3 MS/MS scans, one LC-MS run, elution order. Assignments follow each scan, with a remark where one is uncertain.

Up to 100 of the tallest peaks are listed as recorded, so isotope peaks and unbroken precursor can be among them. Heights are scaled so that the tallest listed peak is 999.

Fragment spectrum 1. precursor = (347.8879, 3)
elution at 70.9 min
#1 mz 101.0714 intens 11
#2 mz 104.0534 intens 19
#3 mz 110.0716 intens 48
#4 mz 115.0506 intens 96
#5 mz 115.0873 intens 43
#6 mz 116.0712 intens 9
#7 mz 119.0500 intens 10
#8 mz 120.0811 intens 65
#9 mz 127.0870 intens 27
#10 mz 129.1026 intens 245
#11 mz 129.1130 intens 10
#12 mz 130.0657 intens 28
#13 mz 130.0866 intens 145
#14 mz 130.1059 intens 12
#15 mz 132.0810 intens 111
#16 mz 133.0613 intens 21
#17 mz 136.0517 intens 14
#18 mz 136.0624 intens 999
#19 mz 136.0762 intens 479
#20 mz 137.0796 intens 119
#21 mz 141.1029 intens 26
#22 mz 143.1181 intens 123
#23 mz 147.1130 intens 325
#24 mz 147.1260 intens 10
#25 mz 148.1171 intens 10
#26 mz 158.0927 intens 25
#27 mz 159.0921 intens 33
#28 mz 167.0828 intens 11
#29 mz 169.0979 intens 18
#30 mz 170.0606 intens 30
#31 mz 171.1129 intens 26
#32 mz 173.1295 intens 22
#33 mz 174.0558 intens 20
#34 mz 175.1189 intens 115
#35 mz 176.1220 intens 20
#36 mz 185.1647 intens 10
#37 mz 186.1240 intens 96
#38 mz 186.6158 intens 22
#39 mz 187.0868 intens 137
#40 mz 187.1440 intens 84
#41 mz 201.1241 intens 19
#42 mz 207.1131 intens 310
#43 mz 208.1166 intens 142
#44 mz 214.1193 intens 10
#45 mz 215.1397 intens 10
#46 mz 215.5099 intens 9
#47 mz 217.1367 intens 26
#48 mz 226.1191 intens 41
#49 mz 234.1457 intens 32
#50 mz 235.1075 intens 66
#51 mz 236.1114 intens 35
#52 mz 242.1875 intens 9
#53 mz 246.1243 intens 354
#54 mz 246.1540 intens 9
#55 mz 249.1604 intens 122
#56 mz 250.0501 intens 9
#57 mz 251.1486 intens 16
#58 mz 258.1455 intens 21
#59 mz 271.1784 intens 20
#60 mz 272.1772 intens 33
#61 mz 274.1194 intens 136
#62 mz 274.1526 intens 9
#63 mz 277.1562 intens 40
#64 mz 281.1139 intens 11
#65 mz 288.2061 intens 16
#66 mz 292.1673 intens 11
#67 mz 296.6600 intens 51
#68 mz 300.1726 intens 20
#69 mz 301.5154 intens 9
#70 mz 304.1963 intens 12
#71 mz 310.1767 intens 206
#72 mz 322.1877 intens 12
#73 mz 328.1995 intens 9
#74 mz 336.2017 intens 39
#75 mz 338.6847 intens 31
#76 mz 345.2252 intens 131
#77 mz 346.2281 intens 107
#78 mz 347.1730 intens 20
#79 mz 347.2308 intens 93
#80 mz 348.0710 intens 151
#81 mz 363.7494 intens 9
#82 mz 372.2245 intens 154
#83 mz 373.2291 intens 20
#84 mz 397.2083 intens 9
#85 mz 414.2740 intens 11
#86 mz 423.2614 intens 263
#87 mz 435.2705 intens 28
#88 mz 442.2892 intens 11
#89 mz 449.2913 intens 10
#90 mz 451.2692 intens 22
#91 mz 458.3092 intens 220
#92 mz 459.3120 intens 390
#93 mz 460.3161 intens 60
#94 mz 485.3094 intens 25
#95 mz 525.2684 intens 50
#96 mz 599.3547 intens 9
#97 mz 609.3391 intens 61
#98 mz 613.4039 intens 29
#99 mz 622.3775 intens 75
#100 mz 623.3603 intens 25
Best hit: NVTIKIPQK isolated at M+1 (weak)
Labelled peaks: 147.1130 is y1; 372.2245 is y3; 186.6158 is y3^2; 485.3094 is y4; 613.4039 is y5; 363.7494 is y6^2; 414.2740 is y7^2; 214.1193 is b2; 129.1026 is y1-18; 130.0866 is y1-17; 258.1455 is y2-17; 186.1240 is a2; 101.0714 is immonium Q; 148.1171 is y1 13C; 373.2291 is y3 13C

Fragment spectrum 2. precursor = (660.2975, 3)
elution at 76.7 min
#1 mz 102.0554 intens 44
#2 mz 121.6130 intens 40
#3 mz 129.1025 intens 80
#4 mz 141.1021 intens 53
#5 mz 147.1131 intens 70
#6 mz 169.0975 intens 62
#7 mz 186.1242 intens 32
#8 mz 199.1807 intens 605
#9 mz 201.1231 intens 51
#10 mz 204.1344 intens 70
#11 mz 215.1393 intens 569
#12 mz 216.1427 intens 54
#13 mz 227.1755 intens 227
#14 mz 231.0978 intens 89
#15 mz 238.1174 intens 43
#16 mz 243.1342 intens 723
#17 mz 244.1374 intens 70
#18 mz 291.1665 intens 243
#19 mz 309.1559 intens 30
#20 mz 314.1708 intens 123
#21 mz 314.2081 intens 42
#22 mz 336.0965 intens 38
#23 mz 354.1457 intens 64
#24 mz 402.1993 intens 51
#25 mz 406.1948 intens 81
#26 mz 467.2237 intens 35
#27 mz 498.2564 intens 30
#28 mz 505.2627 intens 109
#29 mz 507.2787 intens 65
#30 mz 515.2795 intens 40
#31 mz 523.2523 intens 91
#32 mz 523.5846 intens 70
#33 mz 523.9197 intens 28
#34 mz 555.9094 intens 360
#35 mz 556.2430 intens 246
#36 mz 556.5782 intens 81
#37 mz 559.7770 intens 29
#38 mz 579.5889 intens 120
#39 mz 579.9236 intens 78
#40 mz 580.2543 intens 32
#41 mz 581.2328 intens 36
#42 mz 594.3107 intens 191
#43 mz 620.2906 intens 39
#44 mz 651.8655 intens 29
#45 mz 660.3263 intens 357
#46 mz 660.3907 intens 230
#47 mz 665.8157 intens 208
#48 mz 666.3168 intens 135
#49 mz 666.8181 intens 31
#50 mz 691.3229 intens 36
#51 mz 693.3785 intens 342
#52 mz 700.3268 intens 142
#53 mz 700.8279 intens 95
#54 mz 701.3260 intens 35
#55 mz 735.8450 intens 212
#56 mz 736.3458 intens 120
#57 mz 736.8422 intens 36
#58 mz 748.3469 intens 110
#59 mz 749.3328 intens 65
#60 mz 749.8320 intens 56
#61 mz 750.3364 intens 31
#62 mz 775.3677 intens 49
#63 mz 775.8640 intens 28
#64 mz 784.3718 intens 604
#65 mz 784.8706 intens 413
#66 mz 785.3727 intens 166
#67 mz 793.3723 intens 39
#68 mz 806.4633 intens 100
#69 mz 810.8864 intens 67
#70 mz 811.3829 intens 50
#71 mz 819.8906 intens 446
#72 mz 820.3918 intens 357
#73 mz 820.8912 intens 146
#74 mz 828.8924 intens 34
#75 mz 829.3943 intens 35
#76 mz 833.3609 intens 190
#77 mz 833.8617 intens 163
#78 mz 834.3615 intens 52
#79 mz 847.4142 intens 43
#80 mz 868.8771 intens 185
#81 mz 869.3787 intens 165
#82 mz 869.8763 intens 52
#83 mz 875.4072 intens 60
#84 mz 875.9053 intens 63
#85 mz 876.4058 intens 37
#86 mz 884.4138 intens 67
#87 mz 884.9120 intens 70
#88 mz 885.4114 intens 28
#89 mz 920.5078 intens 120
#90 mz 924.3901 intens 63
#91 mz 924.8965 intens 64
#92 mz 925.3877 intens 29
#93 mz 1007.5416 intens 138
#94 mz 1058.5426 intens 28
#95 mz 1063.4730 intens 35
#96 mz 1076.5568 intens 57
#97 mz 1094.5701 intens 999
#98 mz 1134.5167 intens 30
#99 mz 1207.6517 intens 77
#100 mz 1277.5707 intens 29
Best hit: LEAPAS[Phospho]PDRDVGADVDSGK (very strong)
Calculated monoisotopic mass: 1977.8681 Da | Precursor mass error: +1.3 ppm
Labelled peaks: 147.1131 is y1; 204.1344 is y2; 291.1665 is y3; 406.1948 is y4; 505.2627 is y5; 620.2906 is y6; 691.3229 is y7; 748.3469 is y8; 847.4142 is y9; 559.7770 is y11^2; 665.8157 is y13^2; 833.3609 is y16^2; 555.9094 is y16^3; 868.8771 is y17^2; 579.5889 is y17^3; 243.1342 is b2; 314.1708 is b3; 129.1025 is y1-18; 186.1242 is y2-18; 700.3268 is y14-98^2; 735.8450 is y15-98^2; 784.3718 is y16-98^2; 819.8906 is y17-98^2; 884.4138 is y18-98^2; 924.3901 is y18-18^2; 215.1393 is a2; 141.1021 is internal-AP-28; 169.0975 is internal-AP; 336.0965 is internal-PAS[Phospho]; 102.0554 is immonium E; 216.1427 is a2 13C; 244.1374 is b2 13C; 556.2430 is y16^3 13C; 556.5782 is y16^3 13C2; 579.9236 is y17^3 13C; 580.2543 is y17^3 13C2; 666.3168 is y13^2 13C; 666.8181 is y13^2 13C2; 700.8279 is y14-98^2 13C; 701.3260 is y14-98^2 13C2; 736.3458 is y15-98^2 13C; 736.8422 is y15-98^2 13C2; 784.8706 is y16-98^2 13C; 785.3727 is y16-98^2 13C2; 820.3918 is y17-98^2 13C; 820.8912 is y17-98^2 13C2; 833.8617 is y16^2 13C; 834.3615 is y16^2 13C2; 869.3787 is y17^2 13C; 869.8763 is y17^2 13C2; 884.9120 is y18-98^2 13C; 885.4114 is y18-98^2 13C2; 924.8965 is y18-18^2 13C

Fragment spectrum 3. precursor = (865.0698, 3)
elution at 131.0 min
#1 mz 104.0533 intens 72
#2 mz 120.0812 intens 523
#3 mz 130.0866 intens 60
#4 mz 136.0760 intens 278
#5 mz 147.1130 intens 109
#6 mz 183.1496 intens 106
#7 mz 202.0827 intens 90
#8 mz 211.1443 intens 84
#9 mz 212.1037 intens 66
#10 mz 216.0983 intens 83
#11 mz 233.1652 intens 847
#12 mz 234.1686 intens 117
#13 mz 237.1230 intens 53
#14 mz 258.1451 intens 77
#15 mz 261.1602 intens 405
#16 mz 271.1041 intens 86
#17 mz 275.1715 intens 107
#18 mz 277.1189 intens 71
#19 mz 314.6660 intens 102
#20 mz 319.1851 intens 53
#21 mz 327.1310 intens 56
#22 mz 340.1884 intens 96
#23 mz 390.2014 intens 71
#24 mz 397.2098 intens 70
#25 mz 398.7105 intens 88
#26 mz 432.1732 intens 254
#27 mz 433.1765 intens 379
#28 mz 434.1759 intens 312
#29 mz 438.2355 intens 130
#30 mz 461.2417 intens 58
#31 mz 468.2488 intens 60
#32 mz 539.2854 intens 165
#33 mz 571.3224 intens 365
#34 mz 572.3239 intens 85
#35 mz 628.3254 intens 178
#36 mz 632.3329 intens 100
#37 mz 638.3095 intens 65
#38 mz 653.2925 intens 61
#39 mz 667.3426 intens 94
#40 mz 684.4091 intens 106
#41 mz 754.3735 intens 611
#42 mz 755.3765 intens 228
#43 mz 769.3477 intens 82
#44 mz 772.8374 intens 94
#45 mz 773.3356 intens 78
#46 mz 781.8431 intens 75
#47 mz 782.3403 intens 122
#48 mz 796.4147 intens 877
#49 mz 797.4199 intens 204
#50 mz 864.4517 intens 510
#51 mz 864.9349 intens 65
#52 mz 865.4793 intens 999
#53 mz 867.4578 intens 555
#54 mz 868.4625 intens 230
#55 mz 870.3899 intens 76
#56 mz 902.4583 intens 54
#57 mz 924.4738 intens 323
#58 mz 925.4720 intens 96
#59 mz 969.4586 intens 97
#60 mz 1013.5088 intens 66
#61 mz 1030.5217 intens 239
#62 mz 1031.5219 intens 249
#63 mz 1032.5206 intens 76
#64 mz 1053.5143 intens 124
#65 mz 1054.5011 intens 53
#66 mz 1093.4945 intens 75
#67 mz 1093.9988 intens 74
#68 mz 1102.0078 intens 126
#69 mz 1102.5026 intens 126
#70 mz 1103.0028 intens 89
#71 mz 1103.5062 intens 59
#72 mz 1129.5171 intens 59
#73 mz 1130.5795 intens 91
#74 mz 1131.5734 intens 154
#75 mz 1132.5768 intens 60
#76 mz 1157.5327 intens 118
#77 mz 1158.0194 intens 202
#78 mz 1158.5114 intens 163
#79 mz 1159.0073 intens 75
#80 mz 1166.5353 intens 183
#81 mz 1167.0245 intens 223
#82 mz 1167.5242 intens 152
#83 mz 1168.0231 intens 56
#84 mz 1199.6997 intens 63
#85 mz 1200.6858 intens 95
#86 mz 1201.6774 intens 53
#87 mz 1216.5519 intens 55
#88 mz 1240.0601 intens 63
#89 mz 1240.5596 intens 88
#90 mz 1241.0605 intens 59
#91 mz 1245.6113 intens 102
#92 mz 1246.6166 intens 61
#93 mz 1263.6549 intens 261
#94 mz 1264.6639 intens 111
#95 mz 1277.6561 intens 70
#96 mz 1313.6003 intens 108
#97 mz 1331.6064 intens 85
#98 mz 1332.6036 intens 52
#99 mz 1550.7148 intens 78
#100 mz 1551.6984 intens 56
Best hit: LFEGESEHLSSMNTYLSQTYQK isolated at M+1 (very strong)
Calculated monoisotopic mass: 2591.1850 Da
Labelled peaks: 147.1130 is y1; 275.1715 is y2; 438.2355 is y3; 539.2854 is y4; 667.3426 is y5; 754.3735 is y6; 867.4578 is y7; 1030.5217 is y8; 1131.5734 is y9; 1245.6113 is y10; 1550.7148 is y13; 1102.0078 is y19^2; 1166.5353 is y20^2; 1240.0601 is y21^2; 261.1602 is b2; 390.2014 is b3; 1129.5171 is b10; 1216.5519 is b11; 781.8431 is b14^2; 130.0866 is y1-17; 258.1451 is y2-17; 1093.4945 is y19-17^2; 1158.0194 is y20-17^2; 772.8374 is b14-18^2; 233.1652 is a2; 216.0983 is internal-NT; 277.1189 is internal-FE; 104.0533 is immonium M; 120.0812 is immonium F; 136.0760 is immonium Y; 234.1686 is a2 13C; 755.3765 is y6 13C; 773.3356 is b14-18^2 13C; 782.3403 is b14^2 13C; 868.4625 is y7 13C; 1031.5219 is y8 13C; 1032.5206 is y8 13C2; 1093.9988 is y19-17^2 13C; 1102.5026 is y19^2 13C; 1103.0028 is y19^2 13C2; 1103.5062 is y19^2 13C3; 1132.5768 is y9 13C; 1158.5114 is y20-17^2 13C; 1159.0073 is y20-17^2 13C2; 1240.5596 is y21^2 13C; 1241.0605 is y21^2 13C2; 1246.6166 is y10 13C

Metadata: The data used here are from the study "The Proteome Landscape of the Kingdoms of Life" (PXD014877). Automated in-StageTip (PreOmics iST) lysis, reduction and alkylation at 95 °C, trypsin/LysC digestion; eukaryotic peptides fractionated into 8 high-pH reversed-phase fractions; nanoLC on uPAC micropillar columns, label-free DDA on Q Exactive HF-X. Conditions of this sample: organism: Gallus gallus; fraction: high-pH fraction 7. Cleaved with trypsin. MS2 fragmentation method: HCD.